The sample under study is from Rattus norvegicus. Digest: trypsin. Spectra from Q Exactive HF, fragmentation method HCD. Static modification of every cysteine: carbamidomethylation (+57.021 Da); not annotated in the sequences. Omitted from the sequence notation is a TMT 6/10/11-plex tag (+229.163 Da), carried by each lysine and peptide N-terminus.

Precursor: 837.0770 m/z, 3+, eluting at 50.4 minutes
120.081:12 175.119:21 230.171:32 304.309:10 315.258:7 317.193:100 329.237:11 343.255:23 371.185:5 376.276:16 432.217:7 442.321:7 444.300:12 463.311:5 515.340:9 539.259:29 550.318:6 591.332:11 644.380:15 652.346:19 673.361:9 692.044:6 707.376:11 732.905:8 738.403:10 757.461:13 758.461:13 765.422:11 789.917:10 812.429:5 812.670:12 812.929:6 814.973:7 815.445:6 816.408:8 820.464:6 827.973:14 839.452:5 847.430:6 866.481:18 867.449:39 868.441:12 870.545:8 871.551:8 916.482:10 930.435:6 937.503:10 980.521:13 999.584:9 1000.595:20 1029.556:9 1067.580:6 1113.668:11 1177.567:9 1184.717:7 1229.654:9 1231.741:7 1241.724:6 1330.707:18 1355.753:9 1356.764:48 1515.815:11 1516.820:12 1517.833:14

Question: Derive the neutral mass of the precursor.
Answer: 2508.209 Da, obtained as 3 × (m/z − 1.00728).

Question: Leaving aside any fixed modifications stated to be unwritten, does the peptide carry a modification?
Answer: Yes, it bears oxidation on M11.

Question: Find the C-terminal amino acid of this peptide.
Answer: Arginine (R).

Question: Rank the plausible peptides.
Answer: VFDFELSNEDM[Oxidation]ATLLSYNR
Confidence: firm
Lower-ranked matches: none in contention

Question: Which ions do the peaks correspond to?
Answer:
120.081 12 Imm-F
175.119 21 y1
230.171 32 whole tag
304.309 10 ?
315.258 7 ?
317.193 100 ?
329.237 11 b1
343.255 23 ?
371.185 5 ?
376.276 16 ?
432.217 7 ?
442.321 7 ?
444.300 12 ?
463.311 5 ?
515.340 9 ?
539.259 29 y4
550.318 6 ?
591.332 11 b3
644.380 15 ?
652.346 19 y5
673.361 9 ?
692.044 6 ?
707.376 11 ?
732.905 8 ?
738.403 10 b4
757.461 13 ?
758.461 13 ?
765.422 11 y6
789.917 10 ?
812.429 5 ?
812.670 12 ?
812.929 6 ?
814.973 7 ?
815.445 6 ?
816.408 8 ?
820.464 6 ?
827.973 14 ?
839.452 5 a5
847.430 6 ?
866.481 18 y7
867.449 39 b5
868.441 12 ?
870.545 8 ?
871.551 8 ?
916.482 10 ?
930.435 6 ?
937.503 10 y8
980.521 13 b6
999.584 9 ?
1000.595 20 ?
1029.556 9 ?
1067.580 6 b7
1113.668 11 ?
1177.567 9 ?
1184.717 7 ?
1229.654 9 ?
1231.741 7 ?
1241.724 6 ?
1330.707 18 ?
1355.753 9 ?
1356.764 48 ?
1515.815 11 ?
1516.820 12 ?
1517.833 14 ?

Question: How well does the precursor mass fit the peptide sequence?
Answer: Since the calculated m/z is 837.0755, the error works out to +1.8 ppm.

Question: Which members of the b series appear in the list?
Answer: b1, b3, b4, b5, b6 and b7.